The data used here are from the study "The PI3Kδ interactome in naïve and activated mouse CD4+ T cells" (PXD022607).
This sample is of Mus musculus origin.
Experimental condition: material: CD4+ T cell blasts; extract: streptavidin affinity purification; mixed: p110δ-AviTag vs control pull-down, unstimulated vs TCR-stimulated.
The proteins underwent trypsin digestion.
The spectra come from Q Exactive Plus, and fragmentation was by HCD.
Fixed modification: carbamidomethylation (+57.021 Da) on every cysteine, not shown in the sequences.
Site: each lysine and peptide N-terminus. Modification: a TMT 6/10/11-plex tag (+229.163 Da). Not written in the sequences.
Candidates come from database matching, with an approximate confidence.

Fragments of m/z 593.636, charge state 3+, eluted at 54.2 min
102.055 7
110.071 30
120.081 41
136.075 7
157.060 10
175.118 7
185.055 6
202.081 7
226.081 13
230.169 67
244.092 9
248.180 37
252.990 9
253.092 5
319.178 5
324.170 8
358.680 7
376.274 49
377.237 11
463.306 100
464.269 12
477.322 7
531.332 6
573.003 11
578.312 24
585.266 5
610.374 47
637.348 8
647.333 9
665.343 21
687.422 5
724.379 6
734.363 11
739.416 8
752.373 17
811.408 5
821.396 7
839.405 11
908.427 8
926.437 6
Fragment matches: 376.274 (y1 +K); 463.306 (y2 +S); 610.374 (y3 +F); 739.416 (y4 +E); 377.237 (b1 +F); 464.269 (b2 +S); 578.312 (b3 +N); 665.343 (b4 +S); 752.373 (b5 +S); 839.405 (b6 +S); 926.437 (b7 +S); 647.333 (b4-H2O); 734.363 (b5-H2O); 821.396 (b6-H2O); 908.427 (b7-H2O); 637.348 (a4); 724.379 (a5); 811.408 (a6); 202.081 (int SN); 226.081 (int NE-H2O); 244.092 (int NE); 102.055 (Imm-E); 120.081 (Imm-F); 230.169 (whole tag)
Proposed sequence: FSNSSSSNEFSK
Estimated confidence: 0.99
Calculated monoisotopic mass: 1777.8888 Da; Share of listed intensity explained: 75%; From protein: Filaggrin-2 (FLG2, Q5D862); Species: Homo sapiens; Precursor neutral mass: 1777.886 Da; Order not shown by the fragments: none